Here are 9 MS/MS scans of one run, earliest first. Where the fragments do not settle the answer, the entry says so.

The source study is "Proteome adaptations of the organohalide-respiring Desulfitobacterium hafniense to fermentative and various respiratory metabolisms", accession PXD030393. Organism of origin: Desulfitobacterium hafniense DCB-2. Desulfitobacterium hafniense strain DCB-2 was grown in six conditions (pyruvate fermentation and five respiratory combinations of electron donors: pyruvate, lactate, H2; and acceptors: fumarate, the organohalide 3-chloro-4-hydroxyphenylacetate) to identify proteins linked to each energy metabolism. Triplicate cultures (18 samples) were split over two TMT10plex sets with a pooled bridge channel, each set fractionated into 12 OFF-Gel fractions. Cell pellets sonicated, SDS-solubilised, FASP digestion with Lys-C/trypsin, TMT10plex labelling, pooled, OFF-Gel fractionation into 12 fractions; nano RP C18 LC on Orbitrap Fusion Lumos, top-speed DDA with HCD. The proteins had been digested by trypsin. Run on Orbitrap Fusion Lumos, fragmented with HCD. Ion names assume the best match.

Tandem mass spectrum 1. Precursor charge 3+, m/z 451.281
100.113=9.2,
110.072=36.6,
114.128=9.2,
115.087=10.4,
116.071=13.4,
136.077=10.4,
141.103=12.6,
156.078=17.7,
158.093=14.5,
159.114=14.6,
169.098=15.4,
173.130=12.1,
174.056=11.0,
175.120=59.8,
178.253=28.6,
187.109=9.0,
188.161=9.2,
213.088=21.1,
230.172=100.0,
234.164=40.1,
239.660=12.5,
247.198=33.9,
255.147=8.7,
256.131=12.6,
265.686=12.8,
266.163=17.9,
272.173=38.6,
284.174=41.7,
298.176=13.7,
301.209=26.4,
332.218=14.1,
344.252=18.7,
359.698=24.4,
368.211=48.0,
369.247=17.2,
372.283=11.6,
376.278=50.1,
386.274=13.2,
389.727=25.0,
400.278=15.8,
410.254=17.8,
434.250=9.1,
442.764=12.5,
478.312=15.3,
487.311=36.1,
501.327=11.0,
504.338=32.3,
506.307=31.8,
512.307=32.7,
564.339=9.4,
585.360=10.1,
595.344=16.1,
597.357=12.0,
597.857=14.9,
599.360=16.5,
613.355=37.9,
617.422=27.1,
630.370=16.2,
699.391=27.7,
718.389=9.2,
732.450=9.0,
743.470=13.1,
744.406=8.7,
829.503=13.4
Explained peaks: y1 376.278, y2 504.338, y3 617.422, y4 732.450, y5 829.503, b1 386.274, b4^2 368.211, y2-NH3 487.311, b2-NH3 506.307, b4-NH3 718.389, b4-NH3^2 359.698, imm(H) 110.072, whole tag 230.172
Candidate peptides: {"[+229.1629]-RHPDLQK[+229.1629]": "high"}
Theoretical neutral mass: 1350.8138 Da; Bond coverage: 6 of 6; Source protein: Peptidase T-like protein (Dhaf_2199, B8FSM2); Position in protein: 299-305; Residues whose order the peaks leave open: none

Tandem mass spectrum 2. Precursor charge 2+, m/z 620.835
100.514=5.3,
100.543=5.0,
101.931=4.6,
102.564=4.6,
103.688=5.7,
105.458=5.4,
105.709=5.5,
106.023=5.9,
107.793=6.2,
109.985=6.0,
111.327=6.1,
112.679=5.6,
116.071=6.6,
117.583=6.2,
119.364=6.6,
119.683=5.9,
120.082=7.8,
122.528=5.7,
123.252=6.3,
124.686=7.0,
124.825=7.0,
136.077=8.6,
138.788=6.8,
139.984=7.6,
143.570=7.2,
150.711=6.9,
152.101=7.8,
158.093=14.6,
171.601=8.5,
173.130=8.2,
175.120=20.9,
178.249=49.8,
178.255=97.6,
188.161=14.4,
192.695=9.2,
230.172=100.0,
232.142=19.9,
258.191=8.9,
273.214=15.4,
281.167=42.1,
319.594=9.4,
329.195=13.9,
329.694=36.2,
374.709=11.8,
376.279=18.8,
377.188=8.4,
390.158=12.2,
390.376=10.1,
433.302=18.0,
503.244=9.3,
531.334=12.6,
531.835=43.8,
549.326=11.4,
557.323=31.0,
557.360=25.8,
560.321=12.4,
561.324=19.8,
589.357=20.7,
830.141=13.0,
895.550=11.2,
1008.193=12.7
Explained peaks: none made
Candidate peptides: unassigned

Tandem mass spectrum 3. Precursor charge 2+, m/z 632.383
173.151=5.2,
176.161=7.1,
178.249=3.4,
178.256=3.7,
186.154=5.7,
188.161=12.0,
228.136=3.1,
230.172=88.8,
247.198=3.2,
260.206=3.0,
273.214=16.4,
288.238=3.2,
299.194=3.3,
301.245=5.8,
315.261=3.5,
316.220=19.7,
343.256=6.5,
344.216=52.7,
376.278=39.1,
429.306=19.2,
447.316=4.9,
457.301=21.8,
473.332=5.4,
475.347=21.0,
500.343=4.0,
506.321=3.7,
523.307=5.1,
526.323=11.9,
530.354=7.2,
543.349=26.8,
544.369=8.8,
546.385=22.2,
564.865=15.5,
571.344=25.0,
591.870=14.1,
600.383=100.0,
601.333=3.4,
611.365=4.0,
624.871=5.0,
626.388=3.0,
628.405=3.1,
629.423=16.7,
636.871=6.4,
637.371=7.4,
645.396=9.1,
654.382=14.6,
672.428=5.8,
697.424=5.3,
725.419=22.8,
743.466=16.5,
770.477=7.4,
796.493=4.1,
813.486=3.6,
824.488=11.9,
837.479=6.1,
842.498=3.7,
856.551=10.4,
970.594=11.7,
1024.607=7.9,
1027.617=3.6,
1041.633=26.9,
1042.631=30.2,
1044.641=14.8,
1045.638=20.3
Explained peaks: y1 376.278, y2 475.347, y3 546.385, b1 344.216, b2 457.301, b3 571.344, y4-CH4SO 629.423, y5-CH4SO 743.466, y6-CH4SO 856.551, b4-CH4SO 654.382, b5-CH4SO 725.419, b6-CH4SO 824.488, a1 316.220, a2 429.306, a3 543.349, p-CH4SO^2 600.383, whole tag 230.172
Candidate peptides: {"[+229.1629]-NLNM[+15.9949]AVK[+229.1629]": "medium", "[+229.1629]-NLNMSVK[+229.1629]": "very low"}

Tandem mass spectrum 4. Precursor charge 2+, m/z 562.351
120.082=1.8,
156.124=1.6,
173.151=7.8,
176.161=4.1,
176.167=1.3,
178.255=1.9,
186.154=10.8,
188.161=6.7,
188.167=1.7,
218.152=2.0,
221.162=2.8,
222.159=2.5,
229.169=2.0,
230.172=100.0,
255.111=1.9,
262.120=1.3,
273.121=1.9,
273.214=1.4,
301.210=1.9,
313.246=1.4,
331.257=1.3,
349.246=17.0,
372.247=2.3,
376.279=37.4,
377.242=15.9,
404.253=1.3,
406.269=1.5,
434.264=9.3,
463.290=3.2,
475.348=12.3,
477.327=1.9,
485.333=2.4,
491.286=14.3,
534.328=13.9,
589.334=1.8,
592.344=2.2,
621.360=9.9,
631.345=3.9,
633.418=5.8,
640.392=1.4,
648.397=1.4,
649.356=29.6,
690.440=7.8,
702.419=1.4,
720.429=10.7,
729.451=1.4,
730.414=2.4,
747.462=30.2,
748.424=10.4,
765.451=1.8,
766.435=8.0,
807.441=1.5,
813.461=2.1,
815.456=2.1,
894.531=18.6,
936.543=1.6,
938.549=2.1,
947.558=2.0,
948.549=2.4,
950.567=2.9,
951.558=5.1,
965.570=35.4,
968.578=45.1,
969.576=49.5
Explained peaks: y1 376.279, y4 633.418, y5 690.440, y6 747.462, b1 377.242, b2 434.264, b3 491.286, b6 748.424, y6-H2O 729.451, b6-H2O 730.414, a1 349.246, a2 406.269, a3 463.290, a6 720.429, imm(F) 120.082, whole tag 230.172
Candidate peptides: {"[+229.1629]-FGGSLGK[+229.1629]": "low"}

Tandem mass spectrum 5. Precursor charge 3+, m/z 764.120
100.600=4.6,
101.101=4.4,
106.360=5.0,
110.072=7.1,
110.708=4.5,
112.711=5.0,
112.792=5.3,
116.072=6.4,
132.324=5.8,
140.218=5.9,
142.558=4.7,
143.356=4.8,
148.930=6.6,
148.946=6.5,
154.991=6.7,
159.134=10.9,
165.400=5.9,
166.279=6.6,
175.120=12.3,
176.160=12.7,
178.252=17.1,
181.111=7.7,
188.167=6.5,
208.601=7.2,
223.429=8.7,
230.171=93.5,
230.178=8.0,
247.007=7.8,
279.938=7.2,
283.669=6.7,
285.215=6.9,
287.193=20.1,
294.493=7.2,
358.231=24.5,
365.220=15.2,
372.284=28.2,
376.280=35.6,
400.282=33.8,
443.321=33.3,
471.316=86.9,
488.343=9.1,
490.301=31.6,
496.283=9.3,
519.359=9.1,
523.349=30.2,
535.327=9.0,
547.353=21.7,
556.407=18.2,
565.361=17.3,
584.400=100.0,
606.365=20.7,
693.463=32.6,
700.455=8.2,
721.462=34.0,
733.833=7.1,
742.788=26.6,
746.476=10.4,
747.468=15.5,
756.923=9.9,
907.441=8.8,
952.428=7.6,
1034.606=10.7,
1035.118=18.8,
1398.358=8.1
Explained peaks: none made
Candidate peptides: none found

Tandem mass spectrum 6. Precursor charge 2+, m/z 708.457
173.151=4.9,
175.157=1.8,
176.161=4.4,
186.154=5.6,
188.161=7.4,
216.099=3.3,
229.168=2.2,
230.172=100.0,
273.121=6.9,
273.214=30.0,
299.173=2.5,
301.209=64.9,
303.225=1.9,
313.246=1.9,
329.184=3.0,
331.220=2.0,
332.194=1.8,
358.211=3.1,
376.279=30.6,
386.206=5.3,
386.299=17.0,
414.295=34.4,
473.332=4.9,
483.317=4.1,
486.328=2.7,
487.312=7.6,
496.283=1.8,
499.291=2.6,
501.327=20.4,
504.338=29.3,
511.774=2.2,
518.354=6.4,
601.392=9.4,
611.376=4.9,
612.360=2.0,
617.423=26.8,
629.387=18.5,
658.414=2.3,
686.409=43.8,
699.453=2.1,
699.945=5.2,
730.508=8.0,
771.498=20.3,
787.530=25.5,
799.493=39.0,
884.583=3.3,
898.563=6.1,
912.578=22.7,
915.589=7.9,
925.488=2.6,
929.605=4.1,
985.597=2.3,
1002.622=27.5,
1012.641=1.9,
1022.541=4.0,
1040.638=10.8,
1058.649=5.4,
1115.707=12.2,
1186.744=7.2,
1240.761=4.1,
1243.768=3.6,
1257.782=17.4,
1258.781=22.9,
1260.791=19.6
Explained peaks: y1 376.279, y2 504.338, y3 617.423, y4 730.508, y5 787.530, y6 915.589, y7 1002.622, y8 1115.707, b1 301.209, b2 414.295, b3 501.327, b4 629.387, b5 686.409, b6 799.493, b7 912.578, b8 1040.638, y2-H2O 486.328, y2-NH3 487.312, y6-NH3 898.563, y7-NH3 985.597, b3-H2O 483.317, b4-H2O 611.376, b4-NH3 612.360, a1 273.214, a2 386.299, a3 473.332, a4 601.392, a5 658.414, a6 771.498, a7 884.583, a8 1012.641, p-H2O^2 699.453, p-NH3^2 699.945, internal-SQ 216.099, internal-SQG 273.121, internal-QGL 299.173, internal-ISQ 329.184, internal-ISQG 386.206, whole tag 230.172
Candidate peptides: {"[+229.1629]-AISQGLLQK[+229.1629]": "fairly high"}
Theoretical neutral mass: 1414.8913 Da; Bond coverage: 8 of 8; Residues whose order the peaks leave open: none

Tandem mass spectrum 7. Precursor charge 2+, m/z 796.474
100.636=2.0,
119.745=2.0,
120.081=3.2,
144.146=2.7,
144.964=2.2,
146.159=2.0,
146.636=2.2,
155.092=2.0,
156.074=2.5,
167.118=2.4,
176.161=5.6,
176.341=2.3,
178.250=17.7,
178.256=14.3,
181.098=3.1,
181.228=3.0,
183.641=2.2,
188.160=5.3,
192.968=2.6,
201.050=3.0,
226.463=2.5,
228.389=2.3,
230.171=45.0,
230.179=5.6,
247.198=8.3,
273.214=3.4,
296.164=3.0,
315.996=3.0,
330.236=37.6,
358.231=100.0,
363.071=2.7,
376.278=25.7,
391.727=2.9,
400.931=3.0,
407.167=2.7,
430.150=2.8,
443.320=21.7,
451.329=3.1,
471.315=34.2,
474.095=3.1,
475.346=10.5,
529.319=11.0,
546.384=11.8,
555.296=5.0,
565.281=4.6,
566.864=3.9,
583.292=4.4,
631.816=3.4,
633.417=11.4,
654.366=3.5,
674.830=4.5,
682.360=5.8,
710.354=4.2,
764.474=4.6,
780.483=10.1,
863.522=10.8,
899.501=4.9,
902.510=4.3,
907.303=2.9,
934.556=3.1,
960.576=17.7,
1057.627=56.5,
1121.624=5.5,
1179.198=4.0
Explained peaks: y1 376.278, y2 475.346, y3 546.384, y4 633.417, y5 780.483, y8 1121.624, b1 358.231, b2 471.315, y6-CH4SO 863.522, y7-CH4SO 960.576, y8-CH4SO 1057.627, a1 330.236, a2 443.320, p-CH4SO^2 764.474, imm(F) 120.081, whole tag 230.171
Candidate peptides: {"[+229.1629]-QIPPM[+15.9949]FSAVK[+229.1629]": "fairly high"}
Theoretical neutral mass: 1590.9209 Da; Bond coverage: 7 of 9; Source protein: tRNA pseudouridine synthase B (truB, B8FR03); Position in protein: 111-120; Residues whose order the peaks leave open: P3-M5

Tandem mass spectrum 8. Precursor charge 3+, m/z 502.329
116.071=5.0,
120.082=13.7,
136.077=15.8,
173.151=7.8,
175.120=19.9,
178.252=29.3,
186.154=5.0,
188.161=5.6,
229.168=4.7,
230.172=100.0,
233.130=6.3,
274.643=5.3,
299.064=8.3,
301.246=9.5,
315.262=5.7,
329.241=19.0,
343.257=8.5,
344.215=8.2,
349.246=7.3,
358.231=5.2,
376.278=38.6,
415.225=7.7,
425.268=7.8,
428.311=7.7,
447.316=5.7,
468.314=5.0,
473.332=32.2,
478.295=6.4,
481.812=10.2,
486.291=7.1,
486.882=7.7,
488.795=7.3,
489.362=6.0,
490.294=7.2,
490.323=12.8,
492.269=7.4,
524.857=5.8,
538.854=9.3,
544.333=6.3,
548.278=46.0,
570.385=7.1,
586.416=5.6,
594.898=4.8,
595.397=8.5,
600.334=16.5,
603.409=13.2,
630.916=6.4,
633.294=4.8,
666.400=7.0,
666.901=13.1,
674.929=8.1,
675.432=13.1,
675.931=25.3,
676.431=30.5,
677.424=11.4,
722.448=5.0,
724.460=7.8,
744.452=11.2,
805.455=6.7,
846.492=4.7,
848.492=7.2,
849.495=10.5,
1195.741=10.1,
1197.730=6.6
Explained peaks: y1 175.120, b2 492.269, b3^2 425.268, b4^2 481.812, b6^2 594.898, a1 349.246, imm(F) 120.082, whole tag 230.172
Candidate peptides: {"[+229.1629]-FDK[+229.1629]IILAAR": "low"}

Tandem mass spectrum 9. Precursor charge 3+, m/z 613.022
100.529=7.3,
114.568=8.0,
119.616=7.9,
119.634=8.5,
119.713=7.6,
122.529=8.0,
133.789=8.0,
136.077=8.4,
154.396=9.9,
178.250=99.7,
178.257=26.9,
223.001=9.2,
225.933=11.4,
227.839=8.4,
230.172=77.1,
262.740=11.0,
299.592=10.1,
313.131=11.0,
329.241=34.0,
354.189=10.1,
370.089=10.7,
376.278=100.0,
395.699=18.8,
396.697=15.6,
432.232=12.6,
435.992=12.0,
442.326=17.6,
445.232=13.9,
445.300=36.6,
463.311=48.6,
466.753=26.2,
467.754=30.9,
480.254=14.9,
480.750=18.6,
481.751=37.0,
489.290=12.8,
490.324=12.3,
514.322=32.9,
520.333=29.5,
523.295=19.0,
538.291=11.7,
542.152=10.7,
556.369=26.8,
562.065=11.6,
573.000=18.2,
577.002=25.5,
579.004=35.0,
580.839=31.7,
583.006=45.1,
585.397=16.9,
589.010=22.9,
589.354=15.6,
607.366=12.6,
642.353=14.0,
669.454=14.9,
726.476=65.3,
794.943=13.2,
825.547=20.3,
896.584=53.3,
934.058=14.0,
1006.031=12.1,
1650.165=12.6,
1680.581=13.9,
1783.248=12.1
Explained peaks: none made
Candidate peptides: no peptide assigned